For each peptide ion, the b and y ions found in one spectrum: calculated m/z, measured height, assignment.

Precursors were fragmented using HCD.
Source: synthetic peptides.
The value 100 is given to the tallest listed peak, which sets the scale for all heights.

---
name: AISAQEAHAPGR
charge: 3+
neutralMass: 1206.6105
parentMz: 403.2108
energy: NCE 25
mass: [185.1284, 269.1483, 304.6668, 329.1932, 369.1881, 400.2303, 433.2174, 468.7359, 512.2520, 537.2892, 568.7940, 608.3263, 737.3689, 865.4275]
abundance: [9, 1, 1, 9, 2, 7, 6, 8, 100, 9, 2, 6, 5, 1]
annotation: ["b2", "y5^2", "y6^2", "y3", "y7^2", "y4", "y8^2", "y9^2", "y10^2", "y5", "y11^2", "y6", "y7", "y8"]

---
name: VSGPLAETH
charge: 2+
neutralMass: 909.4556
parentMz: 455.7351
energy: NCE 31
mass: [156.0768, 187.1077, 257.1244, 334.1741, 362.6848, 386.1670, 457.2041, 570.2882, 667.3409, 724.3624, 811.3945]
abundance: [62, 45, 69, 97, 22, 30, 100, 67, 51, 53, 73]
annotation: ["y1", "b2", "y2", "y6^2", "y7^2", "y3", "y4", "y5", "y6", "y7", "y8"]

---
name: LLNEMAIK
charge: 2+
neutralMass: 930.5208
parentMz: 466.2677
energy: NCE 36
mass: [147.1128, 227.1754, 260.1969, 331.2340, 341.2183, 462.2745, 470.2609, 591.3171, 601.3014, 672.3385, 705.3600, 818.4440]
abundance: [48, 28, 46, 61, 5, 49, 2, 23, 4, 3, 100, 41]
annotation: ["y1", "b2", "y2", "y3", "b3", "y4", "b4", "y5", "b5", "b6", "y6", "y7"]

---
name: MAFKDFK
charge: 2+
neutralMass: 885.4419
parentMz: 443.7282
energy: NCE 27
mass: [147.1128, 203.0849, 294.1812, 342.6894, 350.1533, 378.2080, 409.2082, 478.2483, 537.3031, 593.2752, 684.3715, 740.3436, 755.4086]
abundance: [16, 28, 100, 9, 6, 16, 15, 6, 15, 68, 59, 4, 59]
annotation: ["y1", "b2", "y2", "y5^2", "b3", "y6^2", "y3", "b4", "y4", "b5", "y5", "b6", "y6"]

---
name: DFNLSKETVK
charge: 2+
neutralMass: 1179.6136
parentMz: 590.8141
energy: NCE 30
mass: [147.1128, 246.1812, 263.1026, 347.2289, 377.1456, 402.7449, 459.7664, 468.2271, 476.2715, 490.2296, 533.3006, 577.2617, 604.3665, 691.3985, 804.4825, 834.3992, 918.5255, 935.4469, 1034.5153]
abundance: [45, 11, 54, 16, 52, 8, 57, 2, 16, 10, 44, 6, 20, 100, 57, 9, 69, 15, 8]
annotation: ["y1", "y2", "b2", "y3", "b3", "y7^2", "y8^2", "b8^2", "y4", "b4", "y9^2", "b5", "y5", "y6", "y7", "b7", "y8", "b8", "b9"]